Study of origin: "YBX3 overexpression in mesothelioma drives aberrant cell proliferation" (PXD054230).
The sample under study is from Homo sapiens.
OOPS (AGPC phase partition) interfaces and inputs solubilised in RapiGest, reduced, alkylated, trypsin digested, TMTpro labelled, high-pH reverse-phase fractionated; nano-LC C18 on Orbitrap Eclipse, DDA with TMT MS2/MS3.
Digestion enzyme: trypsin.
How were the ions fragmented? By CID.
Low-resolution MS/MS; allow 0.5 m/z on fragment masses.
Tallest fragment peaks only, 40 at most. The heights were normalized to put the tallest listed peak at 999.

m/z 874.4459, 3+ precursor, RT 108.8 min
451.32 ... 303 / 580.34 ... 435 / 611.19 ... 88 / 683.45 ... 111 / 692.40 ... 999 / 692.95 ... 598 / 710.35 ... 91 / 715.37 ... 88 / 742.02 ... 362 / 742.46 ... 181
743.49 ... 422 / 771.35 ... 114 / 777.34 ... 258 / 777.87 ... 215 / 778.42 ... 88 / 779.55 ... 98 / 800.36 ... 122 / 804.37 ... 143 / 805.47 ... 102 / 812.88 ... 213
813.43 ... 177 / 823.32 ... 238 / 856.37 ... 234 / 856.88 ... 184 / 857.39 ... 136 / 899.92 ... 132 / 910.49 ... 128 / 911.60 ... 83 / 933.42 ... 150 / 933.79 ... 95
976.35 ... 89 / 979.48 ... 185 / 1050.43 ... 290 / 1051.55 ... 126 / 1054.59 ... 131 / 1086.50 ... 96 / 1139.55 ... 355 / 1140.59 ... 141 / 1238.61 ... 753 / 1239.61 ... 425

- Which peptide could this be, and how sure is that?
    [+42.0106]-AAPEAEVLSSAAVPDLEWYEK[+304.2071] (secure)

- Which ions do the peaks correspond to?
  {"451.32": "y1", "580.34": "y2", "611.19": "b6", "692.40": "y8++ or b7-H2O", "710.35": "b7", "742.02": "y9++", "743.49": "y3", "777.34": "y10++", "812.88": "y11++", "823.32": "b8", "856.37": "y12++", "899.92": "y13++", "910.49": "b9", "911.60": "b9 13C", "979.48": "b10-H2O", "1086.50": "b20++", "1139.55": "b12", "1140.59": "b12 13C", "1238.61": "b13", "1239.61": "b13 13C"}

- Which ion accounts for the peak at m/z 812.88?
  m/z: 812.88 | Ion: y11++ | Description: the last 11 residues (AAVPDLEWYEK), charge 2+

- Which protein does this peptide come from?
  MAD2L1-binding protein (MAD2L1BP, Q15013), residues 2 to 22.

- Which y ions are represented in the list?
  y1, y2, y3, y9, y10, y11, y12 and y13.